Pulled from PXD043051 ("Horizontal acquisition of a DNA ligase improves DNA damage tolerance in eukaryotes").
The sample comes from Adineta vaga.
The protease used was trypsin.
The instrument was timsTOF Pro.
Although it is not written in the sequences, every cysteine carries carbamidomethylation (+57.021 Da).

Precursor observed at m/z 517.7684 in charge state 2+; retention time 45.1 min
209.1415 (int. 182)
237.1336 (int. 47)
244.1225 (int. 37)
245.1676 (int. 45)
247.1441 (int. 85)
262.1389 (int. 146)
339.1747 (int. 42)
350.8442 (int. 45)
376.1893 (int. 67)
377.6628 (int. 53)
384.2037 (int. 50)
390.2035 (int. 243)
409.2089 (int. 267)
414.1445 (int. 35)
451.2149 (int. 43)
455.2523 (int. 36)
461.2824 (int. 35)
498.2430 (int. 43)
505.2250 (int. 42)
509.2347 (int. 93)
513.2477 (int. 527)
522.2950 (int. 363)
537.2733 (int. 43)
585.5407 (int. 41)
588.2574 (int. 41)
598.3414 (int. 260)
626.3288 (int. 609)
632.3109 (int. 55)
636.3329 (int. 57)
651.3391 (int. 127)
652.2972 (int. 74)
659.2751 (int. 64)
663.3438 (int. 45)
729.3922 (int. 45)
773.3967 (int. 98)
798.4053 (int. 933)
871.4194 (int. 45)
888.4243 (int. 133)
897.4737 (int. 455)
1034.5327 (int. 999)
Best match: HVFELFDK
Match confidence: 99%
Modified residues: none; Monoisotopic mass: 1033.5233 Da; Precursor mass error: -1.0 ppm; Backbone bonds with an ion: 7 of 7; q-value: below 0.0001; Measured neutral mass: 1033.522 Da; Order not fixed by the main ion series: none
Interpreted peaks: 209.1415 = a2 | 237.1336 = b2 | 247.1441 = int. VF | 262.1389 = y2 | 376.1893 = int. VFE | 384.2037 = b3 | 390.2035 = int. FEL | 409.2089 = y3 | 513.2477 = b4 | 522.2950 = y4 | 537.2733 = int. FELF | 626.3288 = b5 | 651.3391 = y5 | 773.3967 = b6 | 798.4053 = y6 | 888.4243 = b7 | 897.4737 = y7 | 1034.5327 = prec